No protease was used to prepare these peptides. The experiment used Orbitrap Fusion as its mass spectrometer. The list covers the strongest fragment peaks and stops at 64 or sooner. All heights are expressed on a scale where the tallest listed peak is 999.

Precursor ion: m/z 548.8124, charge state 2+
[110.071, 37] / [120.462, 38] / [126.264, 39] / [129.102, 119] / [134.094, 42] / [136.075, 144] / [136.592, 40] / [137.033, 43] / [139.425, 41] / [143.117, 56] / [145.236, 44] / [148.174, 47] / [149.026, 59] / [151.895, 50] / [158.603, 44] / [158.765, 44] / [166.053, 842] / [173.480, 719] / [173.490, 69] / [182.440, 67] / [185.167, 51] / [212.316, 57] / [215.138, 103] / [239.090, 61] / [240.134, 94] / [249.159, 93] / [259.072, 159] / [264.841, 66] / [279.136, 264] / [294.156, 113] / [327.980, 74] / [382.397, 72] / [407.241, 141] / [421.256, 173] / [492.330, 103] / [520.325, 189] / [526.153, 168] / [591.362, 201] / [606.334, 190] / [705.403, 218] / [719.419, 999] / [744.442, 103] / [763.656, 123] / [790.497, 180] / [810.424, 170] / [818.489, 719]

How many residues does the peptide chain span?
Residue count: 10.

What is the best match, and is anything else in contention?
LLGHVAQVLM(ox)
Confidence: secure, 99%

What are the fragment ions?
166.053 y1 | 279.136 y2 | 421.256 b4 | 520.325 b5 | 591.362 b6 | 719.419 b7 | 818.489 b8 | 215.138 y2-64 | 492.330 a5 | 790.497 a8 | 294.156 int GHV | 407.241 int LGHV | 110.071 Imm-H